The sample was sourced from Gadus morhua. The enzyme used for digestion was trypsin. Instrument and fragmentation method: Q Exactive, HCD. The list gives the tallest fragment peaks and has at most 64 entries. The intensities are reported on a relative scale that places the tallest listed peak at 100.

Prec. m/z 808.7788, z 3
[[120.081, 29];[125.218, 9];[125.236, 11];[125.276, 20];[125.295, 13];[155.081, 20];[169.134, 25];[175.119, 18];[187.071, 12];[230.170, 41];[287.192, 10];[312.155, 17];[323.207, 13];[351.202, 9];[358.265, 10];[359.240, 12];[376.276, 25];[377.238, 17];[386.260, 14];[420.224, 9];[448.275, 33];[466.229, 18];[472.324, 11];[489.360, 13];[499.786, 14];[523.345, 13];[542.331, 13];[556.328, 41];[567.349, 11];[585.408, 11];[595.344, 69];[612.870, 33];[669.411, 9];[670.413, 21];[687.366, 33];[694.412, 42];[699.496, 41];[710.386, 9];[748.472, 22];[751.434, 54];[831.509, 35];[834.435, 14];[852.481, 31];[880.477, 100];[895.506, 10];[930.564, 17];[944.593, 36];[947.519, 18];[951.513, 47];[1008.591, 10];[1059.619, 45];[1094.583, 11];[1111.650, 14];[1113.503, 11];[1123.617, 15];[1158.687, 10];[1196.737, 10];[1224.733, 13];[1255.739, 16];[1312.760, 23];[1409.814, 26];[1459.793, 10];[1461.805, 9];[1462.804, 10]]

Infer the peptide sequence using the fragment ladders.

Converting the precursor at m/z 808.7788 (3+) to neutral mass gives 2423.315 Da.

y ladder as read from the C-terminus, with water plus a proton (19.018) as the base:
y1 175.119: +156.101 = R
y3 359.240: +184.121 = possibly A + L/I (order not shown)
y4 472.324: +113.084 = L/I
y5 585.408: +113.084 = L/I
y6 748.472: +163.064 = Y
y7 895.506: +147.034 = M(+15.99)
y8 1008.591: +113.085 = L/I
y9 1123.617: +115.026 = D
Gap between the last y ion and the whole peptide (MH+): 1300.70 = an unassigned stretch

Starting from a proton (1.007), the b series reads from the N-terminus:
b1 377.238: +376.231 = F with the terminal +229.16
b2 448.275: +71.037 = A
b3 595.344: +147.069 = F
b4 694.412: +99.068 = V
b5 751.434: +57.022 = G
b6 880.477: +129.043 = E
b7 951.513: +71.036 = A

From b 951.513, y 1123.617 and the neutral mass: 350.20 = an unassigned stretch

These steps get as far as [+229.1629]-FAFVGEA<gap 350.20>DLM[+15.9949]YLL<gap 184.121>R, leaving the gaps open. L = Leu or Ile.

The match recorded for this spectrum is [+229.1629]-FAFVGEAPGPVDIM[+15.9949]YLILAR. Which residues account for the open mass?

- PGPV: calculated 350.195, observed 350.20
- LA: calculated 184.121, observed 184.121
Total: 2423.313 Da calculated, 2423.315 Da from the precursor.

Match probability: 99%
Explained peaks: 120.081 = imm F, 175.119 = y1, 230.170 = intact tag, 312.155 = int. PVD, 351.202 = int. PGPV, 359.240 = y3, 377.238 = b1, 448.275 = b2, 466.229 = int. PGPVD, 472.324 = y4, 567.349 = a3, 585.408 = y5, 595.344 = b3, 694.412 = b4, 748.472 = y6, 751.434 = b5, 831.509 = y7-CH4SO, 852.481 = a6, 880.477 = b6, 895.506 = y7, 944.593 = y8-CH4SO, 951.513 = b7, 1008.591 = y8, 1059.619 = y9-CH4SO, 1123.617 = y9, 1158.687 = y10-CH4SO, 1255.739 = y11-CH4SO, 1312.760 = y12-CH4SO, 1409.814 = y13-CH4SO